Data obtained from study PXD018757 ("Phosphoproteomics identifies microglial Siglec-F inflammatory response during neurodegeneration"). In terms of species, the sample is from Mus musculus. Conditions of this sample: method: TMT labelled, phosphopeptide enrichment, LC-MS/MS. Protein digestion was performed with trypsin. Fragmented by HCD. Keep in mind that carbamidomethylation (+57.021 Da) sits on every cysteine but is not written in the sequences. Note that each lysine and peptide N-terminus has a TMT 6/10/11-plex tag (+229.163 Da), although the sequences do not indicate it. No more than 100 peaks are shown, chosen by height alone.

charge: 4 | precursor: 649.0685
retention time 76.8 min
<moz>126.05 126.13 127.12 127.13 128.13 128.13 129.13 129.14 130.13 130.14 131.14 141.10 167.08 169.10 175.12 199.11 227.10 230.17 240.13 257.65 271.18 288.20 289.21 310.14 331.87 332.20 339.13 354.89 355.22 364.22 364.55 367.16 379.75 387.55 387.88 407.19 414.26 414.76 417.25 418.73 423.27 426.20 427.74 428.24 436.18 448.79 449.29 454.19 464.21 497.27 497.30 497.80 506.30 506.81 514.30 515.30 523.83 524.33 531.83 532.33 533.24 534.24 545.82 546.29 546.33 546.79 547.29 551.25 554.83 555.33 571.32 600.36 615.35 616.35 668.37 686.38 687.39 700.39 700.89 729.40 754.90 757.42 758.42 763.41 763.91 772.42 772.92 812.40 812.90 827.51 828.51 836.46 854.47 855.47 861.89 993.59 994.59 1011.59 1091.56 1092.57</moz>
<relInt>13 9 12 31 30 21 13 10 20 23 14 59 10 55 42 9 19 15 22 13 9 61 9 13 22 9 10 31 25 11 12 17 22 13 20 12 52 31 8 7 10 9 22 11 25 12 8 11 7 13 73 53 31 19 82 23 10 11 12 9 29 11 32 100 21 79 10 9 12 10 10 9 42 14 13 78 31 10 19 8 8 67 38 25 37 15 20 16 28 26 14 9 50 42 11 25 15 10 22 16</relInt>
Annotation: y1 175.12, y2 288.20, y3 417.25, y4 514.30, y4++ 257.65, y5 615.35, y6 686.38, y7 757.42, y8 854.47, y8++ 427.74, b3++ 379.75, y2-NH3 271.18, y4-NH3 497.27, y6-H2O 668.37, y8-H2O 836.46, y8-H2O++ 418.73, b4-H3PO4 827.51, b4-H3PO4++ 414.26, b6-H3PO4 1011.59, b6-H2O 1091.56, b6-H3PO4++ 506.30, b6-H2O++ 546.29, b7-H3PO4++ 554.83, int(PA-CO) 141.10, int(PA) 169.10, int(TP) 199.11, int(PE) 227.10, int(PAA) 240.13, int(PPD) 310.14, int(PPDG) 367.16, int(PPPD) 407.19, int(PPPDG) 464.21, tag ion 230.17, reporter ion 126.13, reporter ion 127.12, reporter ion 127.13, reporter ion 128.13, reporter ion 128.13, reporter ion 129.13, reporter ion 129.14, reporter ion 130.13, reporter ion 130.14, reporter ion 131.14, y2 isotope 289.21, b4-H3PO4++ isotope 414.76, y8++ isotope 428.24, b6-H3PO4++ isotope 506.81, y4 isotope 515.30, b6-H2O++ isotope 546.79, b6-H2O++ 2nd isotope 547.29, b7-H3PO4++ isotope 555.33, y5 isotope 616.35, y6 isotope 687.39, y7 isotope 758.42, b4-H3PO4 isotope 828.51, y8 isotope 855.47, b6-H2O isotope 1092.57
Potential peptides:
* GNKS(+79.97)PSPPPDGS(+79.97)PAATPEIR - 0.85
* GNKS(+79.97)PS(+79.97)PPPDGSPAATPEIR - 0.15
Positional isomers that this scan does not fully resolve.
Modified residues: phosphorylation on S4 and phosphorylation on S12
Calculated mass: 2592.2392 Da
Precursor error: +2.2 ppm
Bonds covered: 9 of 19
Protein: Myc box-dependent-interacting protein 1 (Bin1, O08539)
Location: 293-312
Taxon: Mus musculus
Measured neutral mass: 2592.245 Da
Order taken from the database: G1-K3, S4-S12